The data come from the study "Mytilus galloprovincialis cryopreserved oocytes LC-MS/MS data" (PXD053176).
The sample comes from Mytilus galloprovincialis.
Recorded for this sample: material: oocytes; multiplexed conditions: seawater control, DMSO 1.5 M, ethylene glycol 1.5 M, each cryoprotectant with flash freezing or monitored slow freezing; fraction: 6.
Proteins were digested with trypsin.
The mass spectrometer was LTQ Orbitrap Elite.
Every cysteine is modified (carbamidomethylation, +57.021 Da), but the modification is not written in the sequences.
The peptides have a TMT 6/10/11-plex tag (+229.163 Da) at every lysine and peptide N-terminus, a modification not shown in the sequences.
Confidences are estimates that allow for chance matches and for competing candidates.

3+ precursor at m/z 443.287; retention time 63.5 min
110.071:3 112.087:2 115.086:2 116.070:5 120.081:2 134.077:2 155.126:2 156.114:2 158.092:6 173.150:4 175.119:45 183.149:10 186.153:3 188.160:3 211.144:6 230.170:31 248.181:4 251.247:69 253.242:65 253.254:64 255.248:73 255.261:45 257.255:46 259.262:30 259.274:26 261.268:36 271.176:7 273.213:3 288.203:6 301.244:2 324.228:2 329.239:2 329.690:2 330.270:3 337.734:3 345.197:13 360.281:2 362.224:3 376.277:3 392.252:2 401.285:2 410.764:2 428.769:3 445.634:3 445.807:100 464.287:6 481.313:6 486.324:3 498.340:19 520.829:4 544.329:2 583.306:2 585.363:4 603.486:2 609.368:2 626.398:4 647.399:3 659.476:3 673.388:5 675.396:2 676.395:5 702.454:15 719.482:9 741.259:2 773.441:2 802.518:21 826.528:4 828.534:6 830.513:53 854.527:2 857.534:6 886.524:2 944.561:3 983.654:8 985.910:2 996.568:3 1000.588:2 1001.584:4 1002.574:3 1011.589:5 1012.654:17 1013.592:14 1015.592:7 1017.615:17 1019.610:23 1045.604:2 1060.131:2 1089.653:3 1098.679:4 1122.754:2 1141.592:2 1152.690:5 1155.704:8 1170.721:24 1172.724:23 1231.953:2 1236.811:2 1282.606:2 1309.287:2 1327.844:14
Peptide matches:
1. DKQPIIR	0.99
Monoisotopic mass: 1326.8389 Da; Matched intensity: 23%; Taxon: Mytilus galloprovincialis; Stretches of unproven order: none
Fragment ions: immonium R-NH3 at 112.087, y1-NH3 at 158.092, y1 at 175.119, intact tag at 230.170, y2-NH3 at 271.176, y2 at 288.203, b1 at 345.197, y3 at 401.285, b4^2 at 464.287, y4-NH3 at 481.313, y4 at 498.340, b5^2 at 520.829, y5-NH3 at 609.368, y5 at 626.398, b2 at 702.454, a3 at 802.518, b3 at 830.513, y6 at 983.654, p at 1327.844